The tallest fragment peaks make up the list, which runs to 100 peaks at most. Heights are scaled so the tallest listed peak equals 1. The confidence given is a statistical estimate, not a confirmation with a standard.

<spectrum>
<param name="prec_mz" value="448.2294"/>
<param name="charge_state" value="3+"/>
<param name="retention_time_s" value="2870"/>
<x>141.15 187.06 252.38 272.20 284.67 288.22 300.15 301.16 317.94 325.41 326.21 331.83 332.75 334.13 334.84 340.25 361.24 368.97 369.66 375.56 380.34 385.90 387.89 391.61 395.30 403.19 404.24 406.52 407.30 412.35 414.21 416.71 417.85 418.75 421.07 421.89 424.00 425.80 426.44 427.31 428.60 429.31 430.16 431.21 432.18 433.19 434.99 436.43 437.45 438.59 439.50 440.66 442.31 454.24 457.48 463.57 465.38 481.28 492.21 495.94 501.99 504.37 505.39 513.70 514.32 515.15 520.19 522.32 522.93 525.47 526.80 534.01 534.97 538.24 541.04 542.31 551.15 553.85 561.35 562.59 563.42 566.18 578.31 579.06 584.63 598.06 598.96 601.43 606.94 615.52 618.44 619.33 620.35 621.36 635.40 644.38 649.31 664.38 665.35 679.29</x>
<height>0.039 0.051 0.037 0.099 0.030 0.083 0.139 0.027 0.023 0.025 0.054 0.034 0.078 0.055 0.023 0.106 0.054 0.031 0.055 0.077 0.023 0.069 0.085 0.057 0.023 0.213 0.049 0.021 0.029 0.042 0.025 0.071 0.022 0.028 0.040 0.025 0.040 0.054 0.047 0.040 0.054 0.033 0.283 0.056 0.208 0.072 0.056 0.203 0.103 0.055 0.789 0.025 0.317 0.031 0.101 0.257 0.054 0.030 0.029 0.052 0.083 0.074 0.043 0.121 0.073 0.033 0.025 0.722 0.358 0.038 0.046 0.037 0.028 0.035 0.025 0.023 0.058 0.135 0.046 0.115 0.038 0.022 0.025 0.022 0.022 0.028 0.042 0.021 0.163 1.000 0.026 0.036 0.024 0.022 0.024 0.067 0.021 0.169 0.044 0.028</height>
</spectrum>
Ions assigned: 272.20 (a2); 300.15 (b2); 340.25 (b5++); 407.30 (y3); 414.21 (b3); 442.31 (precursor-H2O+++); 522.32 (y8++); 615.52 (y9++); 664.38 (y5); 665.35 (y5 13C); 679.29 (b5)
Ranking: {"IWNHQPC[Carbamidomethyl]FLK": "high, 99%"}
Formula: C63H91N17O14S; Theoretical neutral mass: 1341.6652 Da; Precursor error: +0.9 ppm; Intensity explained: 30%; Backbone bonds with an ion: 5 of 9; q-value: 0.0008; Protein match: Vesicular integral-membrane protein VIP36 (LMAN2, Q12907); Termini: one end was not made by the enzyme; Residues the ladder does not order: H4-Q5, P6-C7, F8-K10

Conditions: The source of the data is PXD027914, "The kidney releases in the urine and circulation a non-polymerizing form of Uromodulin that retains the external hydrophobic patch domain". Species of origin: Homo sapiens. Experimental condition: method: Orbitrap Fusion Lumos, trypsin digest, CID. Proteolytic enzyme: trypsin. Fragmentation | CID. MS2 resolution: low (0.5 m/z tolerance).